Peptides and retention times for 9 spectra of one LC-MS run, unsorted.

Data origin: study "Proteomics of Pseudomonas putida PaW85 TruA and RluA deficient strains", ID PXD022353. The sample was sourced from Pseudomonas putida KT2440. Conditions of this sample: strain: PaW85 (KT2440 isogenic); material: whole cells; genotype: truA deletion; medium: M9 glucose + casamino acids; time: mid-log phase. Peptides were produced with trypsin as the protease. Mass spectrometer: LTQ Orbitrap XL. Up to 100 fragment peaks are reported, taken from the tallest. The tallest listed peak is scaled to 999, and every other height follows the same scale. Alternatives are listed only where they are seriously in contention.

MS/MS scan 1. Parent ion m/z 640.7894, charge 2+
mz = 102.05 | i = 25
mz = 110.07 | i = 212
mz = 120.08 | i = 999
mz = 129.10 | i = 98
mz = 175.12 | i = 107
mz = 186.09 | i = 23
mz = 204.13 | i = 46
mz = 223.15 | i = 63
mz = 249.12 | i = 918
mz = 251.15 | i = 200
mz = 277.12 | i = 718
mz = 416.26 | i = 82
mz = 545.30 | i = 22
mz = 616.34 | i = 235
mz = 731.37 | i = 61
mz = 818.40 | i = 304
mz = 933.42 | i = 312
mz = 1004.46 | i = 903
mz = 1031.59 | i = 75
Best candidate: FEADSDAELQR
Certainty: secure
Peak identities: imm. E 102.05, imm. F 120.08, y1 175.12, a2 249.12, b2 277.12, y3 416.26, y4 545.30, y5 616.34, y6 731.37, y7 818.40, y8 933.42, y9 1004.46
Eluted at 74.0 min

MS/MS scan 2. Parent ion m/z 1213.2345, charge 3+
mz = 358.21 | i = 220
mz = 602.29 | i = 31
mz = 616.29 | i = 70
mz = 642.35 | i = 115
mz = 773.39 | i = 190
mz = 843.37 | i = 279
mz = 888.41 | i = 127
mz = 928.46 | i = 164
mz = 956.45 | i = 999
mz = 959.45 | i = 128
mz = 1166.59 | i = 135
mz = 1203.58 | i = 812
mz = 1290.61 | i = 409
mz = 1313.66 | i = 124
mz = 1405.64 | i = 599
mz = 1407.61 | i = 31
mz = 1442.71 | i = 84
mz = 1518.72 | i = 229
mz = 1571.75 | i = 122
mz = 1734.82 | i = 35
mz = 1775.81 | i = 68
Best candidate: ADDRAWQLPLFEEYQEQLDSPFADMGNIGGPK
Certainty: secure
Peak identities: y4 358.21, y12++ 602.29, int(PLFEE) 616.29, y7 642.35, y8 773.39, b7 843.37, y9 888.41, a8 928.46, b8 956.45, y10 959.45, b10 1166.59, y12 1203.58, y13 1290.61, b11 1313.66, y14 1405.64, b12 1442.71, y15 1518.72, b13 1571.75, b14 1734.82, y17 1775.81
Eluted at 258.0 min

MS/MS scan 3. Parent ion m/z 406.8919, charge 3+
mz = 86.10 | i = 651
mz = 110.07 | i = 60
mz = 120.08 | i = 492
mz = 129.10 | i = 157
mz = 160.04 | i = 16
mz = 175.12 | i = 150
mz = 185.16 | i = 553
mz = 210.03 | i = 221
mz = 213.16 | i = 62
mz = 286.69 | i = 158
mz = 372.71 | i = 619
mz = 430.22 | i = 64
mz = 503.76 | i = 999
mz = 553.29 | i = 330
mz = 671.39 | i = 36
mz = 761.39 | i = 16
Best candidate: LVFDGDRGLAR
Certainty: secure
Peak identities: imm. L/I 86.10, imm. F 120.08, y1 175.12, a2 185.16, b2 213.16, y5++ 286.69, y7++ 372.71, y8++ 430.22, y9++ 503.76, y10++ 553.29
Eluted at 98.6 min

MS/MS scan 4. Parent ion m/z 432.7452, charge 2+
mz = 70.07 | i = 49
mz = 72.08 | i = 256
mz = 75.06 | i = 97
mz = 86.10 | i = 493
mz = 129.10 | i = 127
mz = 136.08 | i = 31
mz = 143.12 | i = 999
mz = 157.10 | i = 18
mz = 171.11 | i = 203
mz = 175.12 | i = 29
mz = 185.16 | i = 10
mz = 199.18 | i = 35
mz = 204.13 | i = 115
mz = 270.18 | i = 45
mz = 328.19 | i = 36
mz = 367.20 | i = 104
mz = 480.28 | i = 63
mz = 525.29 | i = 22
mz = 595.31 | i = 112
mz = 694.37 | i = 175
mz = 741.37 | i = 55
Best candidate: GIVDLYGK
Certainty: secure
Peak identities: imm. V 72.08, imm. L/I 86.10, y1-H2O 129.10, imm. Y 136.08, a2 143.12, b2 171.11, y2 204.13, b3 270.18, int(IVD) 328.19, y3 367.20, y4 480.28, y5 595.31, y6 694.37
Eluted at 110.7 min

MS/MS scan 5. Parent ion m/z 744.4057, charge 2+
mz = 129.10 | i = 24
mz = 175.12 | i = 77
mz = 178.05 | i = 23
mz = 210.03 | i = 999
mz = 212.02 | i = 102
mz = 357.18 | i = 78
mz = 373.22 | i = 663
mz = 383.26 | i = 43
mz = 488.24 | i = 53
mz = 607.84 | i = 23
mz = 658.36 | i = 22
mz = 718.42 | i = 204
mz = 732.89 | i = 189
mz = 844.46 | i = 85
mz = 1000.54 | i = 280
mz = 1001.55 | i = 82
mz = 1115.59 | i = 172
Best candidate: ATTTLGVKLDDPTR
Certainty: secure
Peak identities: y1 175.12, b4-H2O 357.18, y3 373.22, y4 488.24, y11++ 607.84, y12++ 658.36, y7 844.46, y9 1000.54, b11 1115.59
Eluted at 97.6 min

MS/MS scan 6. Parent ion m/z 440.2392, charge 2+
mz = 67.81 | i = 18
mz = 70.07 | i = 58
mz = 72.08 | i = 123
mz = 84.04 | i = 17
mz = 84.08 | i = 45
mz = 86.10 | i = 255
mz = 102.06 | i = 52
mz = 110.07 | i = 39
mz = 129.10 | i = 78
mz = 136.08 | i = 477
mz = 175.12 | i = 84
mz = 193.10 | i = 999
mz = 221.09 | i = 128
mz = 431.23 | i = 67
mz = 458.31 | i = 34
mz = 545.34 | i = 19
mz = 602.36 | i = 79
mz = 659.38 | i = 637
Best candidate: GYGGSGLLR
Certainty: secure
Peak identities: imm. L/I 86.10, imm. Y 136.08, y1 175.12, a2 193.10, b2 221.09, prec-H2O++ 431.23, y4 458.31, y5 545.34, y6 602.36, y7 659.38
Eluted at 83.3 min

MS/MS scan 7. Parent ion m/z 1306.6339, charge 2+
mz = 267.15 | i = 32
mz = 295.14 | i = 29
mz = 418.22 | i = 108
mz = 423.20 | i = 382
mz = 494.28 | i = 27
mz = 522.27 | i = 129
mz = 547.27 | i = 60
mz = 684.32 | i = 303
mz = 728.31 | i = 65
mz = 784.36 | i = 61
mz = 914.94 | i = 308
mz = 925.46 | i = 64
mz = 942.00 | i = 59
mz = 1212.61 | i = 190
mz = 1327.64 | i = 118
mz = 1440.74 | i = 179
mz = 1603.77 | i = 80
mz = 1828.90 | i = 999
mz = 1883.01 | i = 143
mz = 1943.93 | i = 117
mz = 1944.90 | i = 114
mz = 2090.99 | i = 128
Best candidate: FFQVFDPQYLDSSIQIHEGWR
Certainty: secure
Peak identities: a2 267.15, b2 295.14, y3 418.22, b3 423.20, b4 522.27, y4 547.27, y5 684.32, b6 784.36, y15++ 914.94, y7 925.46, y10 1212.61, y11 1327.64, y12 1440.74, y13 1603.77, y15 1828.90, y16 1943.93, y17 2090.99
Eluted at 228.0 min

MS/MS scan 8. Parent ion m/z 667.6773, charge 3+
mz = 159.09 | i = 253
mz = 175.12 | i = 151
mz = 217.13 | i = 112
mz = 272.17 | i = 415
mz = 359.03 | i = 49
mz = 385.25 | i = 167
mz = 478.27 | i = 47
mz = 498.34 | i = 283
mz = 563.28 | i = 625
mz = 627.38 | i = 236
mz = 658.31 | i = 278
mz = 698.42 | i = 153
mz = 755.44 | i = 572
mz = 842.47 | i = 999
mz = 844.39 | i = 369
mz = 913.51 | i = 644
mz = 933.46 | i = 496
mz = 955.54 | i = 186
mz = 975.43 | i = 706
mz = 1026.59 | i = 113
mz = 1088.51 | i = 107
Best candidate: TDRGLDWMLASGAELLPR
Certainty: secure
Peak identities: imm. W 159.09, y1 175.12, y2 272.17, y3 385.25, y4 498.34, y5 627.38, b6 658.31, y6 698.42, y7 755.44, y8 842.47, b7 844.39, y9 913.51, b8 975.43, y10 1026.59, b9 1088.51
Eluted at 227.3 min

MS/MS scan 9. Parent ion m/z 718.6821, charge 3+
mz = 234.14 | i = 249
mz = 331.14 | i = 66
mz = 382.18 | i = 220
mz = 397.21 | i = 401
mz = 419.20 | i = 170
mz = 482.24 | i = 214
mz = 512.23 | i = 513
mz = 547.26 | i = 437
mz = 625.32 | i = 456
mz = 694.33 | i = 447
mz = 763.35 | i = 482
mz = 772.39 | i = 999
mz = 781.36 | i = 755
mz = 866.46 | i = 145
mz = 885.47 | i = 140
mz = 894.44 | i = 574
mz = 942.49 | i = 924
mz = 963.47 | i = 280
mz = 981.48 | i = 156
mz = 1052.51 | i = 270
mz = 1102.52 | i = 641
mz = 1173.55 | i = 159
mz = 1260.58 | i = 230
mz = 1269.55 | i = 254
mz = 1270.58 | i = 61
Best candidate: RFDQFSLSAC(cam)GLFLDYSK
Certainty: secure
Peak identities: y2 234.14, int(C(cam)GL) 331.14, b6-H2O++ 382.18, y3 397.21, b3 419.20, b8-H2O++ 482.24, y4 512.23, b4 547.26, y5 625.32, b5 694.33, b6-H2O 763.35, y6 772.39, b6 781.36, y7 885.47, b7 894.44, y8 942.49, b8-H2O 963.47, b8 981.48, b9 1052.51, y9 1102.52, y10 1173.55, y11 1260.58, b11 1269.55
Eluted at 212.0 min